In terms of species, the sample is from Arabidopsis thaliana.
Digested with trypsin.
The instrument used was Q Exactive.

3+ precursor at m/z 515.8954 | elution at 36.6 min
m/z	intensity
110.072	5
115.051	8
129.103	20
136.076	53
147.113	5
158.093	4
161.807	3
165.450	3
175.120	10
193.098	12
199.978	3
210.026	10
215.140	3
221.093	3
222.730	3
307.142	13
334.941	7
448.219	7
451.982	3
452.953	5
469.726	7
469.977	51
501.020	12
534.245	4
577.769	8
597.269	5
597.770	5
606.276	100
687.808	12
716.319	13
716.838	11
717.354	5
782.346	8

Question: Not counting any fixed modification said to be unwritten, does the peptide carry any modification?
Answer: No modification to report.

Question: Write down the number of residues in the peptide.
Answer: Length: 16 residues.

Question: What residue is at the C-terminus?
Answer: That is arginine (R).

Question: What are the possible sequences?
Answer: GGGYGSERGGGYGSER (99%)

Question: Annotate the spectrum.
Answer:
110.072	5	?
115.051	8	b2
129.103	20	?
136.076	53	imm Y
147.113	5	?
158.093	4	y1-NH3
161.807	3	?
165.450	3	?
175.120	10	y1
193.098	12	internal-GY-CO
199.978	3	?
210.026	10	?
215.140	3	?
221.093	3	internal-GY
222.730	3	?
307.142	13	?
334.941	7	?
448.219	7	y4
451.982	3	?
452.953	5	?
469.726	7	y9^2
469.977	51	?
501.020	12	?
534.245	4	y10^2
577.769	8	y11^2
597.269	5	y12-H2O^2
597.770	5	y12-NH3^2
606.276	100	y12^2
687.808	12	y13^2
716.319	13	y14^2
716.838	11	?
717.354	5	?
782.346	8	y8

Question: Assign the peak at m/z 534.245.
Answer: The peak at m/z 534.245 is y10^2: the last 10 residues (ERGGGYGSER), charge 2+.

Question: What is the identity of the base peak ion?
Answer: What appears at m/z 606.276 is y12^2, namely the last 12 residues (GSERGGGYGSER), charge 2+.

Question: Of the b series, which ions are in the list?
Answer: b2.

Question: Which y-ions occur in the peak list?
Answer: y1, y4, y8, y9, y10, y11, y12, y13 and y14.